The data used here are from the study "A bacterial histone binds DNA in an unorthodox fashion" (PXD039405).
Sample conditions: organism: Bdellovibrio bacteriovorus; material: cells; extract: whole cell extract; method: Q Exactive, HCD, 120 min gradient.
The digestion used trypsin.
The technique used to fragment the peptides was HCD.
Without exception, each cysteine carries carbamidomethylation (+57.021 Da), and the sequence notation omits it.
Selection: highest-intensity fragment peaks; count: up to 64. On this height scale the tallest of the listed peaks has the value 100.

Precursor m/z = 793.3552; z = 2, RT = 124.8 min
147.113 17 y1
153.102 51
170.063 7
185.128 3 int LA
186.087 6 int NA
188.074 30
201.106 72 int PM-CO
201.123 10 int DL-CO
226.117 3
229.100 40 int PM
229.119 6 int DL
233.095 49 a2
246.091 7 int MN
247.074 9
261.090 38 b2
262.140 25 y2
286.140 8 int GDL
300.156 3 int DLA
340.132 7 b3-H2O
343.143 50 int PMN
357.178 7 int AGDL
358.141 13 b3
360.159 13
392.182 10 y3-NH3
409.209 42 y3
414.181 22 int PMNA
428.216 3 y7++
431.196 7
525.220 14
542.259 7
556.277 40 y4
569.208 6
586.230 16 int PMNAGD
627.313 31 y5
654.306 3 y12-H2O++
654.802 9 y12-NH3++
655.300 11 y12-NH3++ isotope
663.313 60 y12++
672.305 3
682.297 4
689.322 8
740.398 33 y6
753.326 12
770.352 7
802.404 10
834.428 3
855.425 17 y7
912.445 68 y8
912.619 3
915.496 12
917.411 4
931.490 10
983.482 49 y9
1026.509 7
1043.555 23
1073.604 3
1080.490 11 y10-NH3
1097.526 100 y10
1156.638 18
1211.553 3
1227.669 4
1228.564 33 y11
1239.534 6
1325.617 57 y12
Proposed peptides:
* MEPMNAGDLAFFDK | 0.70
* MEPMNAGDIAFFDK | 0.25